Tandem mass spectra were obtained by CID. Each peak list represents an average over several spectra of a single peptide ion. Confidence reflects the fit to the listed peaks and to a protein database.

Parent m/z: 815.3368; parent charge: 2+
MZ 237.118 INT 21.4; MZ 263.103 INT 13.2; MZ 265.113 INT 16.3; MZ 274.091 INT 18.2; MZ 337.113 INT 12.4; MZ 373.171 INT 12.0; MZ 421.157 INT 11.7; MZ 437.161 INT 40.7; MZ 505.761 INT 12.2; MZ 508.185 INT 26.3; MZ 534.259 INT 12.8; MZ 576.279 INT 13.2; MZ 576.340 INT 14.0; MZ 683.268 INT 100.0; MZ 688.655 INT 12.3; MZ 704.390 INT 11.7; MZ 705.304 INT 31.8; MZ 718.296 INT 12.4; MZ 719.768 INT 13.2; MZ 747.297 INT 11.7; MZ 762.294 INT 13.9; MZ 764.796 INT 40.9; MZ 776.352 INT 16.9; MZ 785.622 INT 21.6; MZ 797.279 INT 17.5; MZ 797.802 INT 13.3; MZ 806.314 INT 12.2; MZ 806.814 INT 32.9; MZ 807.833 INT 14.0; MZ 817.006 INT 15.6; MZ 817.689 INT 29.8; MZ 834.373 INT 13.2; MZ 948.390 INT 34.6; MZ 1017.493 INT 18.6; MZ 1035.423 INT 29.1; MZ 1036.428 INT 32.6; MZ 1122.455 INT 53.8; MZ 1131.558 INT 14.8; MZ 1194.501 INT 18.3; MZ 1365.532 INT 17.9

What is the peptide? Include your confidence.
TYN(deam)GASSN(deam)GAEWENK
Posterior probability: 0.99

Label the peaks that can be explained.
237.118,a2+
265.113,b2+
373.171,y3-NH3+
437.161,b4+
508.185,b5+
576.279,y4+
683.268,y13++
705.304,y5+
764.796,y14++
776.352,y6+
797.279,b8+
806.314,precursor-H2O++
806.814,precursor-NH3++
948.390,y8+
1035.423,y9+
1036.428,y9+ M+1
1122.455,y10+
1365.532,y13+

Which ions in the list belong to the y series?
y4, y5, y6, y8, y9, y10, y13 and y14.

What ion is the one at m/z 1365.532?
The signal at m/z 1365.532 corresponds to y13+, namely the last 13 residues (NGASSNGAEWENK), charge 1+.

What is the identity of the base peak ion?
Ion: y13++. m/z: 683.268. Corresponds to the last 13 residues (NGASSNGAEWENK), charge 2+.